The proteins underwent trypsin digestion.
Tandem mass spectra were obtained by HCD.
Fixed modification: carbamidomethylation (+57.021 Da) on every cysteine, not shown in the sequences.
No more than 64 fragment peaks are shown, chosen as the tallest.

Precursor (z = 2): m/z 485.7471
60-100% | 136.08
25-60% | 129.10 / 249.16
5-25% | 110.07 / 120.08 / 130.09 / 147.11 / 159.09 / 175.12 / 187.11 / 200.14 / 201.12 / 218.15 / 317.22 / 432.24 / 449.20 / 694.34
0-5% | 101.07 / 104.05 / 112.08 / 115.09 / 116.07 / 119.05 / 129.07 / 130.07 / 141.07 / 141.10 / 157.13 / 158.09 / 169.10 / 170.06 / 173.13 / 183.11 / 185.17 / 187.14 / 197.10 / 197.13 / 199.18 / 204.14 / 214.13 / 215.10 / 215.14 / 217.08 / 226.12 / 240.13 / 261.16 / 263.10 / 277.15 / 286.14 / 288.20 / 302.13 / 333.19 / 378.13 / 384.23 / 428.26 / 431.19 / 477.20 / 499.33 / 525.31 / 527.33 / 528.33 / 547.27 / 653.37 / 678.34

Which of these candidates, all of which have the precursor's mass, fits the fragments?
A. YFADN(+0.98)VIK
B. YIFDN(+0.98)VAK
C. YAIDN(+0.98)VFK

B, which is YIFDN(+0.98)VAK. In terms of matched b and y ions, the counts are 1 for A, 7 for B and 1 for C.

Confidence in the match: confident, 99%
Peak identities:
- 136.08: Imm-Y
- 249.16: a2
- 129.10: y1-H2O
- 120.08: Imm-F
- 218.15: y2
- 201.12: y2-NH3
- 147.11: y1
- 432.24: y4
- 130.09: y1-NH3
- 317.22: y3
- 694.34: y6
- 187.11: int N(+0.98)V-CO
- 200.14: y2-H2O
- 547.27: y5
- 215.10: int N(+0.98)V
- 277.15: b2
- 261.16: int IF
- 286.14: int N(+0.98)VA
- 378.13: int FDN(+0.98)
- 263.10: int FD